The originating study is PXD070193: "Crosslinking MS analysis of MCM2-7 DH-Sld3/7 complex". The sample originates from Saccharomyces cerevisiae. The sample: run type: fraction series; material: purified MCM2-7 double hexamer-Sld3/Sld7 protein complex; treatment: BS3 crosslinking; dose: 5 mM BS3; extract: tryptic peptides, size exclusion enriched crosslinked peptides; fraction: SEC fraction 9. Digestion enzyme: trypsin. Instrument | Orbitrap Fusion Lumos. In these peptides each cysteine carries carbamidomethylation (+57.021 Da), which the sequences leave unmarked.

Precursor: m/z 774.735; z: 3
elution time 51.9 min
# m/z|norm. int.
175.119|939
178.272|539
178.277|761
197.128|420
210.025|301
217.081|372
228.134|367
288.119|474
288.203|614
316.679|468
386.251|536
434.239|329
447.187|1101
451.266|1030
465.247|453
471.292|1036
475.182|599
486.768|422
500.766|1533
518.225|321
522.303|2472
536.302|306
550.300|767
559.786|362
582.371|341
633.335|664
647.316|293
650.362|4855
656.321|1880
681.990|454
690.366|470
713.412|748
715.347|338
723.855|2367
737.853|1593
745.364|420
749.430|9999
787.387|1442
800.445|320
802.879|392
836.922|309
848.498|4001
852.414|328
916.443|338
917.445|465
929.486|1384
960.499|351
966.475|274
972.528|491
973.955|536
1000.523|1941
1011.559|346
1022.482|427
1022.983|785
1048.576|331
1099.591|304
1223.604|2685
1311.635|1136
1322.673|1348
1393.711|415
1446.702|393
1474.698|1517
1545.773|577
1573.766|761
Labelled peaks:
175.119: y1
288.203: y2
451.266: y3
522.303: y4
650.362: y5
749.430: y6
848.498: y7
1011.559: y8
1223.604: y10
1322.673: y11
1393.711: y12
386.251: b3
582.371: b5
713.412: b6
800.445: b7
929.486: b8
465.247: b8++
1000.523: b9
500.766: b9++
1099.591: b10
550.300: b10++
1311.635: b12
656.321: b12++
1474.698: b13
737.853: b13++
1573.766: b14
787.387: b14++
836.922: b15++
434.239: y3-NH3
633.335: y5-NH3
647.316: b12-H2O++
972.528: a9
1446.702: a13
1545.773: a14
197.128: int PV
217.081: int SE
228.134: int VQ
288.119: int SEA
447.187: int VMSE
475.182: int VN[Ammonia-loss]DY
Best match: TKRPVMSEAVN[Ammonia-loss]DYVVQAYIR
How sure: 75%
Not ruled out: anything else, probability 25%